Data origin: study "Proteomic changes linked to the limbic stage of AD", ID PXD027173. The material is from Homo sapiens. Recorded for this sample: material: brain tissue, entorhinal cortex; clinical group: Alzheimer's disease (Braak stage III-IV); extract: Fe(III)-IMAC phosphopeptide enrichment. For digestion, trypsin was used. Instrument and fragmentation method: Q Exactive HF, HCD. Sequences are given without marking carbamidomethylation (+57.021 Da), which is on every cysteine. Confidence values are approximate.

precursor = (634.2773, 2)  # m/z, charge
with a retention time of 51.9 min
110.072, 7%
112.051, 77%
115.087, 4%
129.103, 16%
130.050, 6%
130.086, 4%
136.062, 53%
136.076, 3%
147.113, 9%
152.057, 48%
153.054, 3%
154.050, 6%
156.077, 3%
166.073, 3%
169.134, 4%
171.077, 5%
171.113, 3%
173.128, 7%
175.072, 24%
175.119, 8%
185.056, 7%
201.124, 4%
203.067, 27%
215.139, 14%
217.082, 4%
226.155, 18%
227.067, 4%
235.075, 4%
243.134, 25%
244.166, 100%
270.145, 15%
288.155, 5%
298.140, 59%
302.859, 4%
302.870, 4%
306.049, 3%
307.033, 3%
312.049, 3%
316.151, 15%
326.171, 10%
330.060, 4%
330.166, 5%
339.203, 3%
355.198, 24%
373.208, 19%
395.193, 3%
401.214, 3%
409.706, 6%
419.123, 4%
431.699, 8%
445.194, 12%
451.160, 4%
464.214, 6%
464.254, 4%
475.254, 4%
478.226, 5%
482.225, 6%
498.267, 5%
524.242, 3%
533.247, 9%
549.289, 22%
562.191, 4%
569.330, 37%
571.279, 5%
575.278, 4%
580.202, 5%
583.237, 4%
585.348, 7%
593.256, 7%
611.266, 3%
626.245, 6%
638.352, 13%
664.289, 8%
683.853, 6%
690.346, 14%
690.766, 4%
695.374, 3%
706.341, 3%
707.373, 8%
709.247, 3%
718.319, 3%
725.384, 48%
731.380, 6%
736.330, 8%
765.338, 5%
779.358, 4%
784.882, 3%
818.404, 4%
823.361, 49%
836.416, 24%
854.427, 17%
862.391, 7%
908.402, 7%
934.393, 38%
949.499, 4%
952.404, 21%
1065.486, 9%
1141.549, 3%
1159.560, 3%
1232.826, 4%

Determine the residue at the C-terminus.
Lysine, K.

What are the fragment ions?
y1 +K (147.113), y2 +P (244.166), y3 +E (373.208), y5 +PV (569.330), y6 +S(ph) (736.330), y7 +S (823.361), y8 +E (952.404), y9 +L (1065.486), y9²⁺ (533.247), b2 +DS (203.067), b3 +L (316.151), b4 +E (445.194), y1-H2O (129.103), y1-NH3 (130.086), y2-H2O (226.155), y3-H2O (355.198), y6-H3PO4 (638.352), y6-H2O (718.319), y7-H3PO4 (725.384), y8-H3PO4 (854.427), y8-H2O (934.393), y9-H2O²⁺ (524.242), b2-H2O (185.056), b3-H2O (298.140), a2 (175.072), a3 (288.155), int. SL-CO (173.128), int. SL (201.124), int. LE-CO (215.139), int. ES (217.082), int. LE (243.134), int. PVE (326.171), int. SLE (330.166), int. SS(ph)PV (451.160)

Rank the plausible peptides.
DSLESS(ph)PVEPK
Assignment confidence: 0.99

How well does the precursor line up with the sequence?
Against the calculated m/z of 634.2763, the error is +1.6 ppm.

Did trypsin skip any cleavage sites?
None were missed.

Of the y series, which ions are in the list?
y1, y2, y3, y5, y6, y7, y8 and y9.